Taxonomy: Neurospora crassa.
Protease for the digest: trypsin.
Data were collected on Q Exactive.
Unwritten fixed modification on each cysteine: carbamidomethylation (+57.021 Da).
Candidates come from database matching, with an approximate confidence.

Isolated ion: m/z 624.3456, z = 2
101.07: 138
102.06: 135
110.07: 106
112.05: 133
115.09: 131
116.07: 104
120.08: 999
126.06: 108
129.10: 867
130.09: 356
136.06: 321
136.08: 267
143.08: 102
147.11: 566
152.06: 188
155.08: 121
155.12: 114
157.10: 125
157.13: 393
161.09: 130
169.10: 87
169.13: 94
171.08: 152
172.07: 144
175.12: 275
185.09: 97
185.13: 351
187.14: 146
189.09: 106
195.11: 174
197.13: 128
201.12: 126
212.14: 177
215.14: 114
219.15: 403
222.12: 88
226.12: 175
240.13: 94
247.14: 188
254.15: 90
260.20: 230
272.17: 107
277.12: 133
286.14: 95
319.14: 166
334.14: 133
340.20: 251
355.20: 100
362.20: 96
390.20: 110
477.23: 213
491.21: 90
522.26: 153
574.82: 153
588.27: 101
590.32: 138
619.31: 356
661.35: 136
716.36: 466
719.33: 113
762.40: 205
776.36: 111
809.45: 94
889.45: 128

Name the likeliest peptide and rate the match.
IASTLTALSNEK, 0.99

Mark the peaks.
* 147.11 = y1
* 390.20 = y3
* 477.23 = y4
* 590.32 = y5
* 661.35 = y6
* 762.40 = y7
* 185.13 = b2
* 129.10 = y1-H2O
* 130.09 = y1-NH3
* 254.15 = b3-H2O
* 355.20 = b4-H2O
* 157.13 = a2
* 102.06 = imm E

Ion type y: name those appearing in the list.
y1, y3, y4, y5, y6 and y7.